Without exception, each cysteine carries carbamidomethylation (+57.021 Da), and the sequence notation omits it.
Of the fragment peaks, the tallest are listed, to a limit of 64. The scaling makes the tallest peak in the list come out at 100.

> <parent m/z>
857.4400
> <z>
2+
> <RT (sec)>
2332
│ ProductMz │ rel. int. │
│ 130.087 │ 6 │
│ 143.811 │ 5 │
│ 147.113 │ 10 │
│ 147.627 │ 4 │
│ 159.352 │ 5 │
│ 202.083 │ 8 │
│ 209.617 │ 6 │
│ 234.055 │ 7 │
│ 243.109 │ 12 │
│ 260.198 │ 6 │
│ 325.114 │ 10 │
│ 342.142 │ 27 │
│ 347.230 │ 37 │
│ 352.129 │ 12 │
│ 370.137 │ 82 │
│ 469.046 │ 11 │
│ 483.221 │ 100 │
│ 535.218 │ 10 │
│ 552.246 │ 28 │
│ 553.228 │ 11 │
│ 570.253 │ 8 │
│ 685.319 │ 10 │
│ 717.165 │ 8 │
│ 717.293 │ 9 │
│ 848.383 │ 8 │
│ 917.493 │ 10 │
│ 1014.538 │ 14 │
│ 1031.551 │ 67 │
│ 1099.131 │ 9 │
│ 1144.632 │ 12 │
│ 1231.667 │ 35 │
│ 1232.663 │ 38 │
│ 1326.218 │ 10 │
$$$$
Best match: [-17.0265]-QGSNLSINTNQNISIK
Probability correct: 0.99
PTMs: cyclisation to pyroglutamate on the N-terminus
Elemental formula: C71H120N22O27
Theoretical neutral mass: 1712.8693 Da
Precursor error: -2.3 ppm
Organism: Homo sapiens
Precursor neutral mass: 1712.865 Da
Explained peaks: 130.09 = y1-NH3, 147.11 = y1, 202.08 = int. SN, 243.11 = int. NQ, 260.20 = y2, 342.14 = a4, 347.23 = y3, 352.13 = b4-H2O, 370.14 = b4, 483.22 = b5, 552.25 = b6-H2O, 553.23 = b6-NH3, 570.25 = b6, 1031.55 = y9, 1144.63 = y10, 1231.67 = y11, 1232.66 = y11 M+1

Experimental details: Source organism: Homo sapiens. Ions fragmented via HCD.